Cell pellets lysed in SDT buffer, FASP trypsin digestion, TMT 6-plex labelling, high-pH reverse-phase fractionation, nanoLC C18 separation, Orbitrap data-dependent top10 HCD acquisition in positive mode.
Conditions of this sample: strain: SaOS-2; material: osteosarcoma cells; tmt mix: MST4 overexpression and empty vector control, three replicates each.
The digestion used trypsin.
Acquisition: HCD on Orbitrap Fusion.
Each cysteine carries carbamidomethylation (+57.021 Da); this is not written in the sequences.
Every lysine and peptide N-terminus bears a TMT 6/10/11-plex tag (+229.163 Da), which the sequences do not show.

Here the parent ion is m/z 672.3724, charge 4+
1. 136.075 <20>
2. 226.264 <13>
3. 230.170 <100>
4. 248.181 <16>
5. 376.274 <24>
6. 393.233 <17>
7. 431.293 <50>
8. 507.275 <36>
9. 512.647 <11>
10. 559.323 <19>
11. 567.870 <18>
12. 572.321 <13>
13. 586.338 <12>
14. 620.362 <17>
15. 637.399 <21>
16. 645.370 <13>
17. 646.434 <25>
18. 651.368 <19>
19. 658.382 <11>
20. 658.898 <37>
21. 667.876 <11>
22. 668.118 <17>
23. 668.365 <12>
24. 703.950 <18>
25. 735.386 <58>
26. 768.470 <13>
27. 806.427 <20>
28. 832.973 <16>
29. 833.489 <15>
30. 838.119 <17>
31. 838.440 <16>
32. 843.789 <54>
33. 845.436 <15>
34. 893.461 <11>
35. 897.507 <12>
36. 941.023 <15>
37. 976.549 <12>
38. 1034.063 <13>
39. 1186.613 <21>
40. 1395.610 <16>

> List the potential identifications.
YNLDASEEEDSNKKK - 99%

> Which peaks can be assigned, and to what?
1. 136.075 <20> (imm(Y))
2. 226.264 <13> (none)
3. 230.170 <100> (tag ion)
4. 248.181 <16> (none)
5. 376.274 <24> (y1)
6. 393.233 <17> (b1)
7. 431.293 <50> (y5³⁺)
8. 507.275 <36> (b2)
9. 512.647 <11> (y7³⁺)
10. 559.323 <19> (none)
11. 567.870 <18> (none)
12. 572.321 <13> (none)
13. 586.338 <12> (none)
14. 620.362 <17> (b3)
15. 637.399 <21> (none)
16. 645.370 <13> (none)
17. 646.434 <25> (y5²⁺)
18. 651.368 <19> (y11³⁺)
19. 658.382 <11> (none)
20. 658.898 <37> (none)
21. 667.876 <11> (p-H2O⁴⁺)
22. 668.118 <17> (p-NH3⁴⁺)
23. 668.365 <12> (p-NH3⁴⁺ M+1)
24. 703.950 <18> (y6²⁺)
25. 735.386 <58> (b4)
26. 768.470 <13> (y7²⁺)
27. 806.427 <20> (b5)
28. 832.973 <16> (none)
29. 833.489 <15> (none)
30. 838.119 <17> (none)
31. 838.440 <16> (none)
32. 843.789 <54> (none)
33. 845.436 <15> (none)
34. 893.461 <11> (b6)
35. 897.507 <12> (y9²⁺)
36. 941.023 <15> (y10²⁺)
37. 976.549 <12> (y11²⁺)
38. 1034.063 <13> (y12²⁺)
39. 1186.613 <21> (none)
40. 1395.610 <16> (b10)